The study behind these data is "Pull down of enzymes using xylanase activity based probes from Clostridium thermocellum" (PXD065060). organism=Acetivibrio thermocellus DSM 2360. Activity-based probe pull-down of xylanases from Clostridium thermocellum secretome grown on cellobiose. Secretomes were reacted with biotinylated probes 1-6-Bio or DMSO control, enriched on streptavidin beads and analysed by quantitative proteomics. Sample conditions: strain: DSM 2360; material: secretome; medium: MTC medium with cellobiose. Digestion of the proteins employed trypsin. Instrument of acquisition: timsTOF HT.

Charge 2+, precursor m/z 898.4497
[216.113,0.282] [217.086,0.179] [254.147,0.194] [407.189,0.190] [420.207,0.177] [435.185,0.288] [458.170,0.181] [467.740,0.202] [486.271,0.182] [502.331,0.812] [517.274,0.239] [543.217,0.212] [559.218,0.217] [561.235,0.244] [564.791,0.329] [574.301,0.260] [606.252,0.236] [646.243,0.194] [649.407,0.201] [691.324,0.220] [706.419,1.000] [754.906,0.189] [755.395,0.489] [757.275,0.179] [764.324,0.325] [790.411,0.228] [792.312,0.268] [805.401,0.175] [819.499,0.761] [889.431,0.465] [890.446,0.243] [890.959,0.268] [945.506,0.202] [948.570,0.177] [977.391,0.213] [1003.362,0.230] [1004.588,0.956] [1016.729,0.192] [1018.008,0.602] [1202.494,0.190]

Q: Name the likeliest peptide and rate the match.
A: DTAFGNGEGQLGFTILR (0.99)

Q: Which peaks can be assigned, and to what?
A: 217.086 is b2, 407.189 is a4, 435.185 is b4, 502.331 is y4, 606.252 is b6, 646.243 is b7-NH3, 649.407 is y5, 706.419 is y6, 754.906 is y14 2+, 790.411 is y15 2+, 792.312 is b8, 819.499 is y7, 889.431 is parent-H2O 2+, 977.391 is b10, 1004.588 is y9

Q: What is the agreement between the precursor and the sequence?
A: Taking 898.4523 as the calculated m/z, the error equals -2.9 ppm.

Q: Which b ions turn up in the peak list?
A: b2, b4, b6, b8 and b10.